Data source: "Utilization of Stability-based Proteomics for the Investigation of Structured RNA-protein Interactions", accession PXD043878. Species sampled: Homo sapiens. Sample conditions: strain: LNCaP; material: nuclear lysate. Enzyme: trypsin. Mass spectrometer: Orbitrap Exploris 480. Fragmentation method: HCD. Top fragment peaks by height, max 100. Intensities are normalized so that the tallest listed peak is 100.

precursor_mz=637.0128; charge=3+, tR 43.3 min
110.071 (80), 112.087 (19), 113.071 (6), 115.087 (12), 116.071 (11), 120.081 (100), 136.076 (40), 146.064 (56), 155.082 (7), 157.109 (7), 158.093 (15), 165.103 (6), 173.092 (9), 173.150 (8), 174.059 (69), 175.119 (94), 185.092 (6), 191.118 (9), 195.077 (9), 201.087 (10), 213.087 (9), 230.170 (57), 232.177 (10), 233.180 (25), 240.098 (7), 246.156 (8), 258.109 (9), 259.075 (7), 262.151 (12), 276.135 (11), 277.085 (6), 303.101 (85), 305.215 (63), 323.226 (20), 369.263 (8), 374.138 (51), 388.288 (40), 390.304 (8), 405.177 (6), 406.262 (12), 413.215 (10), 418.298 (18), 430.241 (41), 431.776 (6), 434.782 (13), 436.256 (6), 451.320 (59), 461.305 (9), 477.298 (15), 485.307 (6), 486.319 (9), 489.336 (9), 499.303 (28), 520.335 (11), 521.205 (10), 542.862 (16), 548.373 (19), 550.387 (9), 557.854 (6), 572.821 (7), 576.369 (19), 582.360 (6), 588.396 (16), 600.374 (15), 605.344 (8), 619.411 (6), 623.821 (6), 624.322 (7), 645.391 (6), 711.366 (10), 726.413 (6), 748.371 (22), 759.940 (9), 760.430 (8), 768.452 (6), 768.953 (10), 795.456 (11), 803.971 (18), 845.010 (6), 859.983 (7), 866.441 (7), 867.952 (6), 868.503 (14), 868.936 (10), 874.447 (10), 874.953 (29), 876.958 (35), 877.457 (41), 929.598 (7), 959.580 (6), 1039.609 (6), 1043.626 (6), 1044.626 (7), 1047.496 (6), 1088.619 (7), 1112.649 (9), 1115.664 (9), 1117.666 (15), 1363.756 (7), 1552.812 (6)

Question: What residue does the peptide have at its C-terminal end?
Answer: Residue: arginine (R).

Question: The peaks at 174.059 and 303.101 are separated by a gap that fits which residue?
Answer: The step is 129.042; glutamate (E) has residue mass 129.043 and matches it.

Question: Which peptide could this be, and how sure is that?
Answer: (+42.01)-MEAFQELRK(+304.21)PSAR
Assignment confidence: near certain, 99%
Competing matches: n/a

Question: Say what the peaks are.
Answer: 175.119 = y1 | 246.156 = y2 | 430.241 = y4 | 431.776 = y5(2+) | 768.452 = y10(2+) | 803.971 = y11(2+) | 174.059 = b1 | 303.101 = b2 | 374.138 = b3 | 521.205 = b4 | 1047.496 = b8 | 157.109 = y1-18 | 158.093 = y1-17 | 413.215 = y4-17 | 557.854 = y7-17(2+) | 759.940 = y10-17(2+) | 795.456 = y11-17(2+) | 859.983 = y12-17(2+) | 146.064 = a1 | 405.177 = int. FQE | 112.087 = imm(R-17) | 120.081 = imm(F) | 305.215 = cleaved tag | 768.953 = y10(2+) isotope